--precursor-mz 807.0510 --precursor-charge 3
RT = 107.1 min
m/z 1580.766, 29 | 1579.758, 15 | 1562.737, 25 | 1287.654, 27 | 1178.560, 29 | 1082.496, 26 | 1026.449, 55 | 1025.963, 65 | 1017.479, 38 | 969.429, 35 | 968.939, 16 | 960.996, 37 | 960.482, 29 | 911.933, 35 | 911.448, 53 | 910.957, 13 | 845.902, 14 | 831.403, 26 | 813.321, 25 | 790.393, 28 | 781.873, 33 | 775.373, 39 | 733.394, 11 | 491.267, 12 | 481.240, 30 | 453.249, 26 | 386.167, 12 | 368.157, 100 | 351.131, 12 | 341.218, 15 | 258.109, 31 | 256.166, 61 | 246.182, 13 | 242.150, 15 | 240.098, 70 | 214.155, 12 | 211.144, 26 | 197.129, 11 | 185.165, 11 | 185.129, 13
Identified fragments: 246.18 y2 +VK | 1287.65 y11 | 1562.74 y13 +C(cam)D | 781.87 y13^2 | 831.40 y14^2 +V | 968.94 y16^2 +DC(cam) | 1025.96 y17^2 +N | 1082.50 y18^2 +L | 256.17 b3 +AAL | 341.22 int LLN
Candidate peptides:
- AALLNDC(cam)VC(cam)DGLERPIC(cam)ESVK, good
Formula: C99H167N29O35S3
Calculated monoisotopic mass: 2418.1342 Da
Bond coverage: 7 of 20
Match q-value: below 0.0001
Taxon: Mus musculus
Order taken from the database: A1-L3, D6-C7, C9-D10, G11-S19, V20-K21

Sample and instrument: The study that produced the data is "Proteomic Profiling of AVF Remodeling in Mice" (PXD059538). The sample was sourced from Mus musculus. The study examines early vascular remodeling after arteriovenous fistula (AVF) creation in mice. Inferior vena cava tissue was collected at postoperative day 7 from AVF and sham-operated male mice and profiled by proteomics to find differentially expressed proteins and pathways. Sample conditions: material: inferior vena cava tissue; time: postoperative day 7. The digest was prepared with trypsin. Spectra from Q Exactive HF.